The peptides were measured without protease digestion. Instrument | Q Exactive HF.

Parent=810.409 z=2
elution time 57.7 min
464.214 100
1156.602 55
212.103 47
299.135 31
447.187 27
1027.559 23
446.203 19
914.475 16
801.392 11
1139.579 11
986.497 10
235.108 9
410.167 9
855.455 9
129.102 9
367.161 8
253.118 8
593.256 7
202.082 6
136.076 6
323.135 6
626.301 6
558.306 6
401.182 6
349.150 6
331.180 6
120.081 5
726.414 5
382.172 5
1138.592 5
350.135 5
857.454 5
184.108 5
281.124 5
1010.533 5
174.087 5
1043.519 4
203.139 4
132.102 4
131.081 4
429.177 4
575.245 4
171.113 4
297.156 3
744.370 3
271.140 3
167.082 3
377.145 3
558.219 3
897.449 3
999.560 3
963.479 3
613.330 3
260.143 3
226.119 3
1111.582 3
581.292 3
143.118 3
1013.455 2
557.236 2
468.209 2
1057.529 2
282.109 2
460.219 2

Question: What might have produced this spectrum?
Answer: VAMKQNELLEPNSF - 99%

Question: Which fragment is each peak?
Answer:
* 120.081 = immonium F
* 143.118 = a(2)
* 171.113 = b(2)
* 174.087 = internal NS-CO
* 184.108 = internal PN-CO
* 202.082 = internal NS
* 212.103 = internal PN
* 235.108 = y(2)-H2O
* 253.118 = y(2)
* 260.143 = internal MK
* 281.124 = internal PNS-H2O
* 299.135 = internal PNS
* 331.180 = internal AMK
* 349.150 = y(3)-H2O
* 350.135 = y(3)-NH3
* 367.161 = y(3)
* 446.203 = y(4)-H2O
* 447.187 = y(4)-NH3
* 464.214 = y(4)
* 558.306 = b(5)
* 575.245 = y(5)-H2O
* 593.256 = y(5)
* 801.392 = b(7)
* 897.449 = b(8)-NH3
* 914.475 = b(8)
* 999.560 = a(9)
* 1010.533 = b(9)-NH3
* 1027.559 = b(9)
* 1138.592 = b(10)-H2O
* 1139.579 = b(10)-NH3
* 1156.602 = b(10)